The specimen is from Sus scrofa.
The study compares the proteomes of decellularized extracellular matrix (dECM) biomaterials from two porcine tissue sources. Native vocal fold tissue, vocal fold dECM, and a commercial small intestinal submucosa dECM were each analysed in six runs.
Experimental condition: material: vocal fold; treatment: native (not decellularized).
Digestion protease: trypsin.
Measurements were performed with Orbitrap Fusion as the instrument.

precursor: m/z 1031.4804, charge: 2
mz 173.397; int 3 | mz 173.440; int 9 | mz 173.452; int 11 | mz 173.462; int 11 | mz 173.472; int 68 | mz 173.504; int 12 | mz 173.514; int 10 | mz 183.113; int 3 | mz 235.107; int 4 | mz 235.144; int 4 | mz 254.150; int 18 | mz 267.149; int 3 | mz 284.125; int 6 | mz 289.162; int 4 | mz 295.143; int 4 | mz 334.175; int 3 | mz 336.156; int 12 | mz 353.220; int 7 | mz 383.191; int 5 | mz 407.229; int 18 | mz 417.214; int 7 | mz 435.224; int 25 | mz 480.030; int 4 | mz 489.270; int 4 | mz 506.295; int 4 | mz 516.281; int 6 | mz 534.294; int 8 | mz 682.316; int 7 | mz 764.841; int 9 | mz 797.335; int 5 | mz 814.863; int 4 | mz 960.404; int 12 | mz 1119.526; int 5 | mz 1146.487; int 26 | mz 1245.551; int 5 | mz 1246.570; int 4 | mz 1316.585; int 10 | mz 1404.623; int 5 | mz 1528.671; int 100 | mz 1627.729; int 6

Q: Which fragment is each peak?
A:
289.162 y3 +GGR
682.316 y6 +YET
797.335 y7 +D
960.404 y8 +Y
1146.487 y9 +W
1245.551 y10 +V
1316.585 y11 +A
1528.671 y13 +PD
764.841 y13²⁺
1627.729 y14 +V
435.224 b4
534.294 b5 +V
183.113 b2-H2O
254.150 b3-H2O
417.214 b4-H2O
516.281 b5-H2O
407.229 a4
506.295 a5
235.107 int AY
284.125 int PDA
334.175 int AYV
336.156 int TAY
383.191 int VPDA

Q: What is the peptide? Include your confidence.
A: VTAYVPDAVWYDYETGGR
ID confidence: 99%
Also possible: none